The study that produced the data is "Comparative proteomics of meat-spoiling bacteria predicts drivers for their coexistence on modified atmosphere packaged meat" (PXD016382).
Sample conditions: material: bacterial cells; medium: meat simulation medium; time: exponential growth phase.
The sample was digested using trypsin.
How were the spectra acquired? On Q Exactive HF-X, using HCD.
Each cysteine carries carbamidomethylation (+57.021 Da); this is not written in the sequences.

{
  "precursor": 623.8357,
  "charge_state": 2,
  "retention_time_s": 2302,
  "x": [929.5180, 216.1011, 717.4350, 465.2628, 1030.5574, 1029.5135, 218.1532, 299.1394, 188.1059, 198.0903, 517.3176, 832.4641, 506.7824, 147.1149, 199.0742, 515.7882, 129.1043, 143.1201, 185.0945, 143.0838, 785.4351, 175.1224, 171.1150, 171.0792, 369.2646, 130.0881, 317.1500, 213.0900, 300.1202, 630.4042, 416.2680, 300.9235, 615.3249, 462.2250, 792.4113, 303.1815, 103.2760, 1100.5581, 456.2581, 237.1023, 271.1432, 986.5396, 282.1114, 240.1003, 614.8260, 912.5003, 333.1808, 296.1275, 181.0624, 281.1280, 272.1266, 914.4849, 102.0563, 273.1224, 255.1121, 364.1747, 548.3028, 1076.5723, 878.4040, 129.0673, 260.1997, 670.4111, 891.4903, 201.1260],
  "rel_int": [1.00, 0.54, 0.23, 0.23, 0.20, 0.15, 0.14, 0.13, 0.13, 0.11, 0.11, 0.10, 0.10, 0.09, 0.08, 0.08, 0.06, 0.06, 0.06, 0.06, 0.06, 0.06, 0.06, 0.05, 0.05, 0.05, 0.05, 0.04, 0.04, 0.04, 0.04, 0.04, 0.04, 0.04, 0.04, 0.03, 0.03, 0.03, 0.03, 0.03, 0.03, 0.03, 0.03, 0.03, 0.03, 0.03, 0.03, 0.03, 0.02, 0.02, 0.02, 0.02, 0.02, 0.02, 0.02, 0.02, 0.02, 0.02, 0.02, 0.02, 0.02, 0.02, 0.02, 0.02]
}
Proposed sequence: RVLPGFDEDAK (confidence 0.90)
Calculated mass: 1245.6354 Da; Intensity explained: 17%; Bond coverage: 6 of 10; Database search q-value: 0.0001; Species: Brochothrix thermosphacta; Observed mass: 1245.657 Da; Order taken from the database: R1-L3, P4-F6
Peak identities: y1 +K = 147.1149, y2 +A = 218.1532, y3 +D = 333.1808, y4 +E = 462.2250, y8 = 878.4040, b3 +RVL = 369.2646, b6 +PGF = 670.4111, b7 +D = 785.4351, b8 +E = 914.4849, b9 +D = 1029.5135, b10 +A = 1100.5581, y1-H2O = 129.1043, y1-NH3 = 130.0881, y2-NH3 = 201.1260, parent-H2O^2 = 614.8260, parent-NH3^2 = 615.3249, immonium E = 102.0563
Probably mixed in: NTTPDSLTLQR [z=2] - y1 = 175.1224, b2 = 216.1011, y2 = 303.1815, b3 = 317.1500, y3 = 416.2680, y4 = 517.3176, y5 = 630.4042, y6 = 717.4350, y7 = 832.4641, y8 = 929.5180